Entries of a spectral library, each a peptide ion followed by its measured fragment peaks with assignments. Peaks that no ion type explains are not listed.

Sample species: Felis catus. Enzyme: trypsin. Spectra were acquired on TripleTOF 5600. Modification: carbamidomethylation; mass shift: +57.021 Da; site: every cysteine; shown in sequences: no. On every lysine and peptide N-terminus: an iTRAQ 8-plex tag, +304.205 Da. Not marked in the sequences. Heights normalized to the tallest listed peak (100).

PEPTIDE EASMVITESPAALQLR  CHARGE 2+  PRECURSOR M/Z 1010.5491
(175.119,4%) [y1]; (434.254,17%) [b1]; (505.297,4%) [b2]; (574.321,2%) [b3-H2O]; (592.330,4%) [b3];
(705.355,3%) [b4-H2O]; (723.365,8%) [b4]; (768.470,4%) [y7]; (822.443,7%) [b5]; (855.498,7%) [y8];
(935.515,6%) [b6]; (984.541,2%) [y9]; (1085.592,10%) [y10]; (1165.594,2%) [b8]; (1198.680,13%) [y11];
(1297.760,2%) [y12]; (1428.800,3%) [y13]; (2020.106,100%) [prec]
Chance of being right: 99%

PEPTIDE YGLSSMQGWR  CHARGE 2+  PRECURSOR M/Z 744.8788
(136.077,6%) [immonium Y]; (175.120,10%) [y1]; (418.220,3%) [y3]; (440.288,4%) [a1]; (468.276,12%) [b1];
(525.300,6%) [b2]; (638.384,5%) [b3]; (764.350,5%) [y6]; (851.392,7%) [y7]; (964.481,4%) [y8];
(1021.493,37%) [y9]; (1488.755,100%) [prec]
Chance of being right: 99%

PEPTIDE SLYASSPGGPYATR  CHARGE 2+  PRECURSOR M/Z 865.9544
(175.120,3%) [y1]; (392.246,10%) [b1]; (477.330,2%) [a2]; (505.333,6%) [b2]; (640.396,3%) [a3];
(668.395,5%) [b3]; (739.430,4%) [b4]; (801.400,3%) [y8-NH3]; (818.423,10%) [y8]; (826.458,3%) [b5];
(856.962,3%) [prec-H2O²⁺]; (992.477,9%) [y10]; (992.520,2%) [b7-H2O]; (1063.501,5%) [y11]; (1226.572,12%) [y12];
(1339.647,7%) [y13]; (1730.909,100%) [prec]
Chance of being right: 99%

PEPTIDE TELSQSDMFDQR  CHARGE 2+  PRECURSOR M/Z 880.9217
(158.092,6%) [y1-NH3]; (175.119,23%) [y1]; (286.154,11%) [y2-NH3]; (303.179,100%) [y2]; (406.260,10%) [b1];
(507.302,5%) [a2]; (535.297,20%) [b2]; (648.387,9%) [b3]; (696.307,46%) [y5]; (863.486,5%) [b5];
(871.930,6%) [prec-H2O²⁺]; (898.383,8%) [y7]; (1065.551,9%) [b7]; (1113.479,9%) [y9]; (1226.546,17%) [y10];
(1355.582,6%) [y11]; (1458.681,22%) [b10]
Chance of being right: 99%